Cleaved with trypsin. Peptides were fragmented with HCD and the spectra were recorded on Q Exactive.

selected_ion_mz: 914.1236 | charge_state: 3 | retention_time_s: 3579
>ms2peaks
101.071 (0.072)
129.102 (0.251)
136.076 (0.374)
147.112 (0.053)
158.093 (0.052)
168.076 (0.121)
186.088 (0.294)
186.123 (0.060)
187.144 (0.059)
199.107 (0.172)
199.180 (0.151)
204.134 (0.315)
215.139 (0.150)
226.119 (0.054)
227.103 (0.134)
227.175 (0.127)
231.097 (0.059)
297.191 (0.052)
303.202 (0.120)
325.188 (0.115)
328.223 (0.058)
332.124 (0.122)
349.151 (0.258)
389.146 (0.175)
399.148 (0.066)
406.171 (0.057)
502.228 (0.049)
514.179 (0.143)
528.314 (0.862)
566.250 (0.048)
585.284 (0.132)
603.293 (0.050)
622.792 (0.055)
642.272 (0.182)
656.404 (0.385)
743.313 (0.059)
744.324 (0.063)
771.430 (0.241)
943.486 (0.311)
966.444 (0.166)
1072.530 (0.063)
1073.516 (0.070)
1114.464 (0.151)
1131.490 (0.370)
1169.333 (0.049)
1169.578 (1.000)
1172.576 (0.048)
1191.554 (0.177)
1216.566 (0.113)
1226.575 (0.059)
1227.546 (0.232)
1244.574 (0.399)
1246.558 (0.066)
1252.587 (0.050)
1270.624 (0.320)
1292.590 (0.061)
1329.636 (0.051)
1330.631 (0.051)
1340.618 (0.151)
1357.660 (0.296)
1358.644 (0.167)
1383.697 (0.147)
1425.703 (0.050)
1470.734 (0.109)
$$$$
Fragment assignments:
| m/z | ion |
|---|---|
| 147.112 | y1 +K |
| 204.134 | y2 +G |
| 303.202 | y3 +V |
| 528.314 | y6 +PGA |
| 656.404 | y7 +K |
| 771.430 | y8 +D |
| 943.486 | y10 +GD |
| 1072.530 | y11 +E |
| 1169.578 | y12 +P |
| 1270.624 | y13 +T |
| 1383.697 | y14 +I |
| 186.088 | b2 +QG |
| 349.151 | b3 +Y |
| 406.171 | b4 +G |
| 1131.490 | b11 |
| 1244.574 | b12 +I |
| 1357.660 | b13 +L |
| 1470.734 | b14 +I |
| 129.102 | y1-H2O |
| 186.123 | y2-H2O |
| 168.076 | b2-H2O |
| 332.124 | b3-NH3 |
| 389.146 | b4-NH3 |
| 502.228 | b5-NH3 |
| 1114.464 | b11-NH3 |
| 1226.575 | b12-H2O |
| 1227.546 | b12-NH3 |
| 101.071 | a1 |
| 158.093 | a2 |
| 187.144 | int. LT-CO |
| 199.107 | int. TP |
| 199.180 | int. IL-CO |
| 215.139 | int. LT |
| 226.119 | int. PGA |
| 227.103 | int. PE |
| 227.175 | int. IL |
| 325.188 | int. PGAV |
| 328.223 | int. LIT |
| 399.148 | int. PEGD |
| 514.179 | int. PEGDD |
| 642.272 | int. PEGDDK |
| 136.076 | imm(Y) |
Candidate: QGYGLTETTSAILITPEGDDKPGAVGK, carrying a sodium ion in place of a proton (+21.982 Da) at an undetermined site (good, 90%)